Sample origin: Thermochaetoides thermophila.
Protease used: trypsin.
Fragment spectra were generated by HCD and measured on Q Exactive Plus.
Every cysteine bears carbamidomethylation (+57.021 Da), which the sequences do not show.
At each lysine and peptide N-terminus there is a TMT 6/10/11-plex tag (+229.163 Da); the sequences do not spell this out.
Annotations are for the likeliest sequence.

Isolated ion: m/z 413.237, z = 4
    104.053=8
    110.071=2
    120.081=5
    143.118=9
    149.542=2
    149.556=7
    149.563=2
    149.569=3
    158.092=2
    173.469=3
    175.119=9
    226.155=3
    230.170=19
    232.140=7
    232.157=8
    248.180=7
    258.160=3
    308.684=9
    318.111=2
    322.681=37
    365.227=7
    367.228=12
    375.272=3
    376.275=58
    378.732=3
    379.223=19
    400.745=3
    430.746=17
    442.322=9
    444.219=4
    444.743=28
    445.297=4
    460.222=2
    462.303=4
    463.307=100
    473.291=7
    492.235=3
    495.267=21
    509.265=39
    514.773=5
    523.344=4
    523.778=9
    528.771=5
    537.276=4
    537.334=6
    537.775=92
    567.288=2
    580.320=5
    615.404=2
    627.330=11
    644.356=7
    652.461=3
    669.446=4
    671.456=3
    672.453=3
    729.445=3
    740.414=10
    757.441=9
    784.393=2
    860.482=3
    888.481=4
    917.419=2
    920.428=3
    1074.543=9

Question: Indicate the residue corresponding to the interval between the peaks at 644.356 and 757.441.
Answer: They sit 113.085 apart, and that matches leucine or isoleucine (L/I) (residue mass 113.084).

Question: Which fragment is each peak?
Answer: 376.275 y1; 463.307 y2; 232.157 y2^2; 258.160 b2^2; 644.356 b3; 322.681 b3^2; 757.441 b4; 379.223 b4^2; 888.481 b5; 444.743 b5^2; 509.265 b6^2; 1074.543 b7; 537.775 b7^2; 445.297 y2-18; 615.404 y4-18; 627.330 b3-17; 740.414 b4-17; 528.771 b7-18^2; 729.445 a4; 860.482 a5; 318.111 internal MEG; 104.053 immonium M; 230.170 cleaved tag

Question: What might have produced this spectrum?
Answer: REEIMEGLSK
Probability correct: 0.99

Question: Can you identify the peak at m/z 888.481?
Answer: The peak at m/z 888.481 is b5: the first 5 residues (REEIM), charge 1+.

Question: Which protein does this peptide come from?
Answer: glutamine--fructose-6-phosphate transaminase (isomerizing) (CTHT_0003740, G0RZP9, Chaetomium thermophilum), residues 573 to 582.

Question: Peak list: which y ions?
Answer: y1 and y2.